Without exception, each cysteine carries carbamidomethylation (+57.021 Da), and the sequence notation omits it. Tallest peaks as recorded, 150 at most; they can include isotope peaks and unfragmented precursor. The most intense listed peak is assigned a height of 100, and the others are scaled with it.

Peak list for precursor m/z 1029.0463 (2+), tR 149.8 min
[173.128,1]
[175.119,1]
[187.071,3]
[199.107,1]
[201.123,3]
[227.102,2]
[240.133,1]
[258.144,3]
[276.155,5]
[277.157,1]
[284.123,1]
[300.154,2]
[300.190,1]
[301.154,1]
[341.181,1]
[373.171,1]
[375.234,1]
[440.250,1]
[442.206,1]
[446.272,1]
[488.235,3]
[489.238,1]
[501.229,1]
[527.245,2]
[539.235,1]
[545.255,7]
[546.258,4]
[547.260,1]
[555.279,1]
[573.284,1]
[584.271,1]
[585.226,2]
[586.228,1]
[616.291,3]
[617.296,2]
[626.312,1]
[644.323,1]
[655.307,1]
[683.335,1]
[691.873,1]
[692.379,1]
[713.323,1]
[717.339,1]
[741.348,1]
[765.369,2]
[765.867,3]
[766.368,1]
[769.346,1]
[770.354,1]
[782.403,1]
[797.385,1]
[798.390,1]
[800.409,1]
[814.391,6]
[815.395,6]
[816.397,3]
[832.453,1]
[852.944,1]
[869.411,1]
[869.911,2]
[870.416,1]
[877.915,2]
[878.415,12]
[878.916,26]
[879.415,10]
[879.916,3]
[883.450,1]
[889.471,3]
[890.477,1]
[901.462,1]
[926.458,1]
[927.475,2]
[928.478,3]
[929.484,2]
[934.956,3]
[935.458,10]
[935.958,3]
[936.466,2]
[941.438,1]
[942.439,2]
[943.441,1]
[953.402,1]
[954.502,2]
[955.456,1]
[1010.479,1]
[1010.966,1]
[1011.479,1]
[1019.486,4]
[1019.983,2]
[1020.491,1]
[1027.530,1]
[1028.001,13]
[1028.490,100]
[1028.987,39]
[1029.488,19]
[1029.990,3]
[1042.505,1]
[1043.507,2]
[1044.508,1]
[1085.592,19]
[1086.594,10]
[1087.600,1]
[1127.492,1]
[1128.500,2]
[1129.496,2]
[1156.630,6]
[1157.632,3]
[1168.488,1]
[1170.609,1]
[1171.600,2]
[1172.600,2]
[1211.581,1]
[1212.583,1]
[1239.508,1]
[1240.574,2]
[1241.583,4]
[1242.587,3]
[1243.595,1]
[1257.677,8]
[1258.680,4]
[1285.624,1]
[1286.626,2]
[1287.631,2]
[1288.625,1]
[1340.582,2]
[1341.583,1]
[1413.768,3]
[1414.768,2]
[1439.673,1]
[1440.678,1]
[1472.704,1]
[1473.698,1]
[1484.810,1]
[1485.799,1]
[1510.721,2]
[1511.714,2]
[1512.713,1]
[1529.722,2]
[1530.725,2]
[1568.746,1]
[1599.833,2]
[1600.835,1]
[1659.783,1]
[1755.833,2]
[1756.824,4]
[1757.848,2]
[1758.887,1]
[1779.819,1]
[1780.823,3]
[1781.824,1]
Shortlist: {"TVVSADAK(fo)TAPVGGSELASLR": 0.90}
Formula: C87H149N25O32; Calculated mass: 2056.0800 Da; Mass error: -1.0 ppm; Explained intensity: 18%; Backbone bonds with an ion: 13 of 20; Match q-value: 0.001
Fragment annotation:
- 175.119: y1+ +R
- 375.234: y3+ +SL
- 446.272: y4+ +A
- 832.453: y8+
- 889.471: y9+ +G
- 1085.592: y11+ +PV
- 1156.630: y12+ +A
- 1257.677: y13+ +T
- 1413.768: y14+ +K(fo)
- 1484.810: y15+ +A
- 1599.833: y16+ +D
- 201.123: b2+ +TV
- 300.190: b3+ +V
- 573.284: b6+ +SAD
- 644.323: b7+ +A
- 800.409: b8+ +K(fo)
- 901.462: b9+ +T
- 440.250: b5-H2O+
- 555.279: b6-H2O+
- 626.312: b7-H2O+
- 782.403: b8-H2O+
- 883.450: b9-H2O+
- 173.128: a2+
- 240.133: internal VSA-H2O
- 258.144: internal VSA
- 373.171: internal VSAD
- 527.245: internal PVGGSE
- 890.477: y9+ isotope
- 1086.594: y11+ isotope
- 1087.600: y11+ 2nd isotope
- 1157.632: y12+ isotope
- 1258.680: y13+ isotope
- 1414.768: y14+ isotope
- 1600.835: y16+ isotope

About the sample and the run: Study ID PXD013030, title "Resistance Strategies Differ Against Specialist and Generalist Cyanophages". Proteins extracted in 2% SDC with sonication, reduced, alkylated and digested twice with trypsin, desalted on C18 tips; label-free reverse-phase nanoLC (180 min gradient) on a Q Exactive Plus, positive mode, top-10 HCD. Recorded for this sample: organism: Synechococcus; treatment: uninfected. The digestion used trypsin. The method of fragmentation was HCD.